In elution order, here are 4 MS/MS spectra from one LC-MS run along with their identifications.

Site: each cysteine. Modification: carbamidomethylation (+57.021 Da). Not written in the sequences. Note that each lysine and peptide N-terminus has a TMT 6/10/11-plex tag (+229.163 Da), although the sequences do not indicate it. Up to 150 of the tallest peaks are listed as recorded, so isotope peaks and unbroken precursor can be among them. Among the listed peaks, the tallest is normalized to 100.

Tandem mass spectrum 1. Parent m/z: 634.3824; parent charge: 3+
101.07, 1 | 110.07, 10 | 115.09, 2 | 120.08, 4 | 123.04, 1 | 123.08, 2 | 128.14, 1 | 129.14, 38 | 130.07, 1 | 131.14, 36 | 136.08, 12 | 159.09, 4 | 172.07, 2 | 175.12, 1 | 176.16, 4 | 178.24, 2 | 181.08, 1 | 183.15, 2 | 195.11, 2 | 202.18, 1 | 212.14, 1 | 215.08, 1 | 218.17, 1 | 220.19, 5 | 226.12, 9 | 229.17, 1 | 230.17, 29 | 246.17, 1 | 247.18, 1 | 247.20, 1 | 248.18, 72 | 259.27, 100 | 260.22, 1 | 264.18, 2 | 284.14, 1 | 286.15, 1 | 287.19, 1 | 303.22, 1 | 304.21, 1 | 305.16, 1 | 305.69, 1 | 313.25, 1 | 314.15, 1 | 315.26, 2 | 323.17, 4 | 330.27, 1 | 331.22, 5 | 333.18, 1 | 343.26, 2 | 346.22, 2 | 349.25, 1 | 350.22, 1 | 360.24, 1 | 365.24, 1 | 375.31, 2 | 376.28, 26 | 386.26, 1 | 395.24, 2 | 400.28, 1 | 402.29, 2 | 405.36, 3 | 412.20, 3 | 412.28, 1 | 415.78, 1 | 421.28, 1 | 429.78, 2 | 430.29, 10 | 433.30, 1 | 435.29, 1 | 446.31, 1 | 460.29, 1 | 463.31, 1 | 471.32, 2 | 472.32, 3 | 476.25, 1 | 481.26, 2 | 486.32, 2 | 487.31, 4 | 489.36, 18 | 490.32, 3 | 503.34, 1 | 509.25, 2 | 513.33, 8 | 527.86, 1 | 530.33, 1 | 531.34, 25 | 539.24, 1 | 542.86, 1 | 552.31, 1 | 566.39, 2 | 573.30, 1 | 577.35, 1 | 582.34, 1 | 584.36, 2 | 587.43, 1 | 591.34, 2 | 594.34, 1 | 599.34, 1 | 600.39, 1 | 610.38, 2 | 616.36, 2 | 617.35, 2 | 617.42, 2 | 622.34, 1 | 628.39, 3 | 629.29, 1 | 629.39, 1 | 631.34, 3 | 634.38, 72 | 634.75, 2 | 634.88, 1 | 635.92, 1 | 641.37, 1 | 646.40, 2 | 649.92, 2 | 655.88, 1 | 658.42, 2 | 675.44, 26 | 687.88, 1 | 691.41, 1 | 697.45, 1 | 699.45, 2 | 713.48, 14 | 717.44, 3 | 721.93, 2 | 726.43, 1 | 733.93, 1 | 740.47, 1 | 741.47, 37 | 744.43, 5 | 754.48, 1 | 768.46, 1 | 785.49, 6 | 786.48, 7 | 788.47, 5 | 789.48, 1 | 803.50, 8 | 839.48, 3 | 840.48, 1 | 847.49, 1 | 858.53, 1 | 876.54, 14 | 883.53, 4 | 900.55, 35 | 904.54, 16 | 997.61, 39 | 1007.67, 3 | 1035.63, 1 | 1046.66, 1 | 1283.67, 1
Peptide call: TVTPLYPPQWLK - secure
Modifications: only the fixed ones
Matched intensity: 52%
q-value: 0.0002
Annotation:
997.61	y6+
129.14	tag reporter
741.47	b5+
131.14	tag reporter
900.55	y5+
230.17	tag ion
376.28	y1+
675.44	y3+
531.34	b3+
489.36	y2+
904.54	b6+
876.54	a6+
713.48	a5+
136.08	imm. Y
430.29	b2+
226.12	internal PQ
513.33	b3-H2O+
803.50	y4+
786.48	y4-NH3+
785.49	y4-H2O+
331.22	b1+
159.09	imm. W
323.17	internal PPQ
883.53	y5-NH3+
628.39	b4+
412.20	internal PQW
658.42	y3-NH3+
402.29	a2+
610.38	b4-H2O+
509.25	internal PPQW
195.11	internal PP
503.34	a3+
412.28	b2-H2O+
101.07	imm. Q
622.34	internal PPQWL
600.39	a4+
303.22	a1+
128.14	tag reporter
629.39	b4+ M+1

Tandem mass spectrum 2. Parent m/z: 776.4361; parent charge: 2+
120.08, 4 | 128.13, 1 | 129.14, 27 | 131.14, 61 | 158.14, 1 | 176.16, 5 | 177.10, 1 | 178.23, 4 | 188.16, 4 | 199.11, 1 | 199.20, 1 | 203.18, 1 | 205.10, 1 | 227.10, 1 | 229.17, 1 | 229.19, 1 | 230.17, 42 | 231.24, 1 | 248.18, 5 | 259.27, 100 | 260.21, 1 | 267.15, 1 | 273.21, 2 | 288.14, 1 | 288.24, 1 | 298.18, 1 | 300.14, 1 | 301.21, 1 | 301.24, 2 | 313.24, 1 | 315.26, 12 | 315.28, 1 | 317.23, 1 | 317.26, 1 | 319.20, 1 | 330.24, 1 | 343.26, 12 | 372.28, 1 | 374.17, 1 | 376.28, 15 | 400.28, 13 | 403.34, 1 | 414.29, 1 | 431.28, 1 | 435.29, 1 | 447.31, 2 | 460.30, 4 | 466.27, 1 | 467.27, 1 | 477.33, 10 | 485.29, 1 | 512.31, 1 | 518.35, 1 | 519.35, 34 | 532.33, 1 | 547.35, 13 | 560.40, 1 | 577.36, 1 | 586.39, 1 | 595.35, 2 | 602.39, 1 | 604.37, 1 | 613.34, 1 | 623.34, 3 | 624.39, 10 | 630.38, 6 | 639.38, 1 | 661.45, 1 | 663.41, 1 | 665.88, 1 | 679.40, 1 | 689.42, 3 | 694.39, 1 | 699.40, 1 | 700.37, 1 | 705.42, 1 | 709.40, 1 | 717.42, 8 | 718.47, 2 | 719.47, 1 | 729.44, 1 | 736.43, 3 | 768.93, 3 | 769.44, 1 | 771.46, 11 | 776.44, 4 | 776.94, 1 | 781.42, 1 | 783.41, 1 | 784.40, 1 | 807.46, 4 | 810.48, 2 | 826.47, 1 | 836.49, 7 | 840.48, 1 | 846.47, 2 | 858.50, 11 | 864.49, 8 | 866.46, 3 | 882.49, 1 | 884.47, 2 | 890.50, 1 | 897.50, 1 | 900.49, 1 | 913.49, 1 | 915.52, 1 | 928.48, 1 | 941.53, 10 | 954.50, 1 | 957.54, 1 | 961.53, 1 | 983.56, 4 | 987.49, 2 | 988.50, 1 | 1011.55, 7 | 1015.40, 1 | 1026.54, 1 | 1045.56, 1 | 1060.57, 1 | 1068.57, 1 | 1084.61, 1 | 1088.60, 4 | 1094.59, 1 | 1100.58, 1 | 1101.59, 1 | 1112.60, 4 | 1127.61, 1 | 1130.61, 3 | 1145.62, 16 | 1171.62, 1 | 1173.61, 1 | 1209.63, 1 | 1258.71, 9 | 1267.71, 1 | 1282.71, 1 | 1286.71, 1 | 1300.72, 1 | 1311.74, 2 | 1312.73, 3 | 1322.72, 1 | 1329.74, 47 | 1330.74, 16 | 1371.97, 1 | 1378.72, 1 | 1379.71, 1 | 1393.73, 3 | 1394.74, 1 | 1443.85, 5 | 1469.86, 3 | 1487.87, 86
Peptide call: LGFM(+15.99)SFFTK - secure
Modifications: oxidation on M4
Matched intensity: 46%
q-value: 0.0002
Annotation:
131.14	tag reporter
230.17	tag ion
519.35	a3+
129.14	tag reporter
1145.62	y8-CH4SO+
376.28	y1+
547.35	b3+
400.28	b2+
315.26	a1+
343.26	b1+
771.46	y4+
858.50	y5+
624.39	y3+
477.33	y2+
941.53	y6-CH4SO+
717.42	b5-CH4SO+
864.49	b6-CH4SO+
1011.55	b7-CH4SO+
630.38	b4-CH4SO+
1088.60	y7-CH4SO+
120.08	imm. F
460.30	y2-NH3+
1112.60	b8-CH4SO+
776.44	precursor++
372.28	a2+
776.94	precursor++ M+1
694.39	b4+
781.42	b5+
928.48	b6+
1209.63	y8+
840.48	y5-H2O+
128.13	tag reporter
900.49	a6+

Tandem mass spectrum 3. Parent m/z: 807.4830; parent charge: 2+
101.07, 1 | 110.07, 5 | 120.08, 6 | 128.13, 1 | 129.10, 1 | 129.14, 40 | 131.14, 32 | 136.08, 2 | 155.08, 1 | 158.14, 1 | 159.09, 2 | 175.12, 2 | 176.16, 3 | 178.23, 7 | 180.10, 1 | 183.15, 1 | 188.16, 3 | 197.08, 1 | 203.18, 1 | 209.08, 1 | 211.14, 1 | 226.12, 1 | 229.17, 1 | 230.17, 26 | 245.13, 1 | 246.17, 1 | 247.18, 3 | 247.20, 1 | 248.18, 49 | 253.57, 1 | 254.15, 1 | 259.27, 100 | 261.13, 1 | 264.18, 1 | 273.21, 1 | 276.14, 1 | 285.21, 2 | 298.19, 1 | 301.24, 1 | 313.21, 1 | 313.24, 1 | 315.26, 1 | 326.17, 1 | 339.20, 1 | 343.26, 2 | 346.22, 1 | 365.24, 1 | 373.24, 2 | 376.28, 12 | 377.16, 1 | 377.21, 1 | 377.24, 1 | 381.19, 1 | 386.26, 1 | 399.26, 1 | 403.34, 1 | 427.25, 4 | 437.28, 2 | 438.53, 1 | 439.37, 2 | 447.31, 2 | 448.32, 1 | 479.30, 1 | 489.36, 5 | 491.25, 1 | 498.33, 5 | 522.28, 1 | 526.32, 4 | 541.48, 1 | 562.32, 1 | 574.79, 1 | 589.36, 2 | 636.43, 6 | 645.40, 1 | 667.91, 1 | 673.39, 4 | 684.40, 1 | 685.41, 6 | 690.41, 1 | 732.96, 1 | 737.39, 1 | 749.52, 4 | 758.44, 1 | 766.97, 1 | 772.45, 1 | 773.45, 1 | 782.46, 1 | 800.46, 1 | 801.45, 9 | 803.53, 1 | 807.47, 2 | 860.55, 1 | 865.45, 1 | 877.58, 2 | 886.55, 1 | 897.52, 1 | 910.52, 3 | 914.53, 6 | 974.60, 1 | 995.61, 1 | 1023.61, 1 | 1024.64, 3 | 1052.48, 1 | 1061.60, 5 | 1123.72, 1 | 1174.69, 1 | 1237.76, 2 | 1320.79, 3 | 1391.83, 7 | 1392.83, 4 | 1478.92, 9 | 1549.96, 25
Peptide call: M(+15.99)NVFQLFIK - probable
Modifications: oxidation on M1
Matched intensity: 37%
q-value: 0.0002
Annotation:
129.14	tag reporter
131.14	tag reporter
230.17	tag ion
376.28	y1+
801.45	b5-CH4SO+
636.43	y3+
120.08	imm. F
914.53	b6-CH4SO+
1061.60	b7-CH4SO+
489.36	y2+
427.25	b2-CH4SO+
673.39	b4-CH4SO+
526.32	b3-CH4SO+
749.52	y4+
1024.64	y6+
1237.76	y8+
877.58	y5+
1174.69	b8-CH4SO+
128.13	tag reporter
491.25	b2+
1123.72	y7+
865.45	b5+
101.07	imm. Q
562.32	a3+
377.21	b1+
860.55	y5-NH3+
737.39	b4+

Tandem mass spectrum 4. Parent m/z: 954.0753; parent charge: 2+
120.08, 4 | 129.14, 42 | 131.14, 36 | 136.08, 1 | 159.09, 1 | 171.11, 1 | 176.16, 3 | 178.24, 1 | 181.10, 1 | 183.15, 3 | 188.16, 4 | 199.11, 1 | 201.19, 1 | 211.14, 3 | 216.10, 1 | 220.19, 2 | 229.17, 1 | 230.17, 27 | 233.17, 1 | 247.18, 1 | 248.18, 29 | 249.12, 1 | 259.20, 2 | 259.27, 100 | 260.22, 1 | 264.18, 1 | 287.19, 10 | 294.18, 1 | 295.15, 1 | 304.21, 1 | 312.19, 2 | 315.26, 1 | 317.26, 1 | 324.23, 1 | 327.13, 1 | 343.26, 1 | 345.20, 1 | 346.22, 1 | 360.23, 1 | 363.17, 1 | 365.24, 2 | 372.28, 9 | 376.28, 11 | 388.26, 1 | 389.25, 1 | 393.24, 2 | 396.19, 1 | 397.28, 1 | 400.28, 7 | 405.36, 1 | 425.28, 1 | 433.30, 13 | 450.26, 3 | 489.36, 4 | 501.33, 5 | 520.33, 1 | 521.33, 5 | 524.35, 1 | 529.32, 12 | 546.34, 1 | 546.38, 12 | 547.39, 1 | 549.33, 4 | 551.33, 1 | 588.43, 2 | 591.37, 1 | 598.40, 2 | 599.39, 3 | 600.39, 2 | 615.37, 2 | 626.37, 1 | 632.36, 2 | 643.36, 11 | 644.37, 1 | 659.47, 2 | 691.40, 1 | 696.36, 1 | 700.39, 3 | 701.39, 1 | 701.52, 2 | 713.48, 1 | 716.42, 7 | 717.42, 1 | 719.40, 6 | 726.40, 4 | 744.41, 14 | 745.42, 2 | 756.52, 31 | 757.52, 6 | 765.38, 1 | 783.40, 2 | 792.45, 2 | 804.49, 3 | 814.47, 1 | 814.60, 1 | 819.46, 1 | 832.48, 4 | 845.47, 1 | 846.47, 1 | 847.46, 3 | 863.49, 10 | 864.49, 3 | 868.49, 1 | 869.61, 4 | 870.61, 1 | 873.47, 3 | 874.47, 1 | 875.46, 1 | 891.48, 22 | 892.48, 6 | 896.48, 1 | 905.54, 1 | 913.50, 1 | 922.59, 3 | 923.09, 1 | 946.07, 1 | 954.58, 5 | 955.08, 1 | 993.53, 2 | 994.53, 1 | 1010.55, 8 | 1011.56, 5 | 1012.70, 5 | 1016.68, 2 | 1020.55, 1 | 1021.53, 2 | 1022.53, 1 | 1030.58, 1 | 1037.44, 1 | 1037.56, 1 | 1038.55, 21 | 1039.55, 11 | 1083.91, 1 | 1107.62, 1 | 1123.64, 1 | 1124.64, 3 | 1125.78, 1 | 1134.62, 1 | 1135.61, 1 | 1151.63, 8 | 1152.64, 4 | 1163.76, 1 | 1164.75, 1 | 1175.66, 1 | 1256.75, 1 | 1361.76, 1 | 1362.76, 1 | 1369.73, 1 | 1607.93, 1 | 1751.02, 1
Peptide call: GIENTFFIPILGK - secure
Modifications: only the fixed ones
Matched intensity: 60%
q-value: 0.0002
Annotation:
129.14	tag reporter
131.14	tag reporter
756.52	y5+
230.17	tag ion
891.48	b6+
1038.55	b7+
744.41	b5+
433.30	y2+
546.38	y3+
529.32	b3+
376.28	y1+
1039.55	b7+ M+1
643.36	b4+
863.49	a6+
287.19	b1+
372.28	a2+
1151.63	b8+
1010.55	a7+
400.28	b2+
716.42	a5+
757.52	y5+ M+1
892.48	b6+ M+1
1011.56	a7+ M+1
501.33	a3+
1152.64	b8+ M+1
120.08	imm. F
869.61	y6+
726.40	b5-H2O+
864.49	a6+ M+1
873.47	b6-H2O+
211.14	internal IP
183.15	internal IP-CO
1021.53	b7-NH3+
615.37	a4+
659.47	y4+
1016.68	y7+
745.42	b5+ M+1
259.20	a1+
874.47	b6-H2O+ M+1
644.37	b4+ M+1
1022.53	b7-NH3+ M+1
717.42	a5+ M+1
1123.64	a8+
1361.76	b10+
1020.55	b7-H2O+
870.61	y6+ M+1
547.39	y3+ M+1
216.10	internal NT
249.12	internal TF
396.19	internal TFF
324.23	internal IPI
295.15	internal FF
1362.76	b10+ M+1
363.17	internal NTF
171.11	internal LG

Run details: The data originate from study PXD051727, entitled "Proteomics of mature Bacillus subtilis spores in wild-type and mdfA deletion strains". Species: Bacillus subtilis PY79. Peptides were produced with trypsin as the protease. Data acquired on Orbitrap Fusion.